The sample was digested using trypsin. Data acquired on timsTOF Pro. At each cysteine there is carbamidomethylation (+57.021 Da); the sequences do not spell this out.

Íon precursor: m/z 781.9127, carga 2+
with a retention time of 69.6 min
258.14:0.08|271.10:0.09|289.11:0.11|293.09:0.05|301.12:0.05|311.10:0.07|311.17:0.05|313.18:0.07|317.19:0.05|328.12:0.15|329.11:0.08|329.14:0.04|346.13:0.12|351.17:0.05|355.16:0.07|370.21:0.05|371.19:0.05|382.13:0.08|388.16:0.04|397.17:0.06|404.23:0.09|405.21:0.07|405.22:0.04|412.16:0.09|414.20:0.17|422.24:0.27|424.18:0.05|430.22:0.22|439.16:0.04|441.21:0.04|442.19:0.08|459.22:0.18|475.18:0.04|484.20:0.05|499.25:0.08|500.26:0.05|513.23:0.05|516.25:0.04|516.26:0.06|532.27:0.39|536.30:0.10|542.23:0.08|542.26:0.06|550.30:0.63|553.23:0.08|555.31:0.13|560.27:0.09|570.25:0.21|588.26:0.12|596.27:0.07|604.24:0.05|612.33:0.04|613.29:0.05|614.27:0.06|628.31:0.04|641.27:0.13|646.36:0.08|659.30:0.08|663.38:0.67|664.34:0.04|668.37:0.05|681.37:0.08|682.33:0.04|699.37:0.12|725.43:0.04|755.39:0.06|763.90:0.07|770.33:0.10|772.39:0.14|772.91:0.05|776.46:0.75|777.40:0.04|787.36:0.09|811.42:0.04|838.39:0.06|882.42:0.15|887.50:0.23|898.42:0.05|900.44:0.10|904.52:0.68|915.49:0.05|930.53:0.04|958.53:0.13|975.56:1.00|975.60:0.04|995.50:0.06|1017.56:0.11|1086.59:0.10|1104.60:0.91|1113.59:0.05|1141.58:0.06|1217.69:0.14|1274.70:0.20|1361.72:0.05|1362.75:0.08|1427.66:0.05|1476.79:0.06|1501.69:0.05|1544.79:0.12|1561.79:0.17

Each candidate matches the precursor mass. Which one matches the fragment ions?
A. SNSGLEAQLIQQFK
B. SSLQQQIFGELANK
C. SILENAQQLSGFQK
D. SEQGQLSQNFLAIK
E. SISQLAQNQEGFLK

SNSGLEAQLIQQFK (A).

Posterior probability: 99%
Fragment matches: 422.24 = y3, 550.30 = y4, 663.38 = y5, 776.46 = y6, 904.52 = y7, 975.56 = y8, 1104.60 = y9, 1217.69 = y10, 1274.70 = y11, 681.37 = y12^2, 289.11 = b3, 346.13 = b4, 459.22 = b5, 588.26 = b6, 659.30 = b7, 787.36 = b8, 900.44 = b9, 1141.58 = b11, 404.23 = y3-H2O, 405.21 = y3-NH3, 646.36 = y5-NH3, 887.50 = y7-NH3, 958.53 = y8-NH3, 1086.59 = y9-H2O, 271.10 = b3-H2O, 328.12 = b4-H2O, 329.11 = b4-NH3, 441.21 = b5-H2O, 442.19 = b5-NH3, 570.25 = b6-H2O, 770.33 = b8-NH3, 560.27 = a6, 1113.59 = a11, 772.91 = precursor-H2O^2, 258.14 = internal SGL, 329.14 = internal EAQ, 370.21 = internal IQQ, 371.19 = internal GLEA